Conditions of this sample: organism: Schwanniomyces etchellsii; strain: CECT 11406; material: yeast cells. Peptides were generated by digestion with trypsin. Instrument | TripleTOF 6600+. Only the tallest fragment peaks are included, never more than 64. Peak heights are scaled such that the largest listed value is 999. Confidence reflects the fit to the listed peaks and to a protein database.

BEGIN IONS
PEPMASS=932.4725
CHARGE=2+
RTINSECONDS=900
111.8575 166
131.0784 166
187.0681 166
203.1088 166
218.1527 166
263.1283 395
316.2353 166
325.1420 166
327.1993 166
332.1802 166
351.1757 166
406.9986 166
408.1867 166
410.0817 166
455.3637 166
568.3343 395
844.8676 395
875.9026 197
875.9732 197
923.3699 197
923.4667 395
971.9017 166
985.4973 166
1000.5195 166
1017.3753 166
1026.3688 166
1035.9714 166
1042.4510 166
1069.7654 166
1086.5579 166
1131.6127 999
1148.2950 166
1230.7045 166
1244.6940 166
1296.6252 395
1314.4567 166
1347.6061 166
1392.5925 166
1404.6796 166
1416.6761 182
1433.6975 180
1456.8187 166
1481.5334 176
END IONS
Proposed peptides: {"TFGEQGLPHDTIHVNAK": "strong, 90%"}
Modifications: none | Chemical formula: C82H126N24O26 | Share of listed intensity explained: 31% | Bonds covered: 5 of 16 | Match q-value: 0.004 | Precursor neutral mass: 1862.930 Da
Peaks accounted for:
218.15: y2
568.33: y5
923.47: prec-H2O^2
1131.61: y10
1244.69: y11
1296.63: b12
1416.68: b13-NH3
1433.70: b13